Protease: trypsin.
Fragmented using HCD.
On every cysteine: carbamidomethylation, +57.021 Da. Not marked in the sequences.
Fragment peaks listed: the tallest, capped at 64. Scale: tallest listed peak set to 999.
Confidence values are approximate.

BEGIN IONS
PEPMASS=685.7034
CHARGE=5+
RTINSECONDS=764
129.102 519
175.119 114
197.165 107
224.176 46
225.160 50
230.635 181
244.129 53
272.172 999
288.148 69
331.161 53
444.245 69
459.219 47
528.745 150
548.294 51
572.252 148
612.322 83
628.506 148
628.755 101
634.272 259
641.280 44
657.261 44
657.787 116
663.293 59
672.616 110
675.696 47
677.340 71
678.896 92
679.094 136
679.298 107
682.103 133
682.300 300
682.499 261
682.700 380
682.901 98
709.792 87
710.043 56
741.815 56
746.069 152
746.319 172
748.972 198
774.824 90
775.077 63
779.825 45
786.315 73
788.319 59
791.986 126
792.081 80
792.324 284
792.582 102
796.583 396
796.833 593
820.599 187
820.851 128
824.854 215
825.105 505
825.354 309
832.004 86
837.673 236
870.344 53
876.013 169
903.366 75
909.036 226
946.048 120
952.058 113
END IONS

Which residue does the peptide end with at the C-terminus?
Arginine, i.e. R.

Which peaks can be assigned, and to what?
y1 (175.119) | y3++ (230.635) | y4++ (288.148) | y8++ (528.745) | y10++ (657.787) | y12++ (779.825) | y13+++ (572.252) | y15+++ (634.272) | y16+++ (672.616) | y18+++ (748.972) | y19+++ (791.986) | y20+++ (837.673) | y21+++ (876.013) | y22+++ (909.036) | b4 (444.245) | b2-H2O (224.176) | b2-NH3 (225.160) | prec-H2O^5 (682.103) | prec-NH3^5 (682.300) | int. SDK (331.161) | int. SDKQ (459.219) | prec-NH3^5 13C (682.499) | prec-NH3^5 13C2 (682.700) | prec-NH3^5 13C3 (682.901) | y19+++ 13C (792.324)

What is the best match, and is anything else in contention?
KLSDKQVDHENDDADREDEEHSQEDRER
Assignment confidence: near certain

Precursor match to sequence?
By calculation the m/z is 685.7032, which means an error of +0.3 ppm.

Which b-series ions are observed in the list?
b4.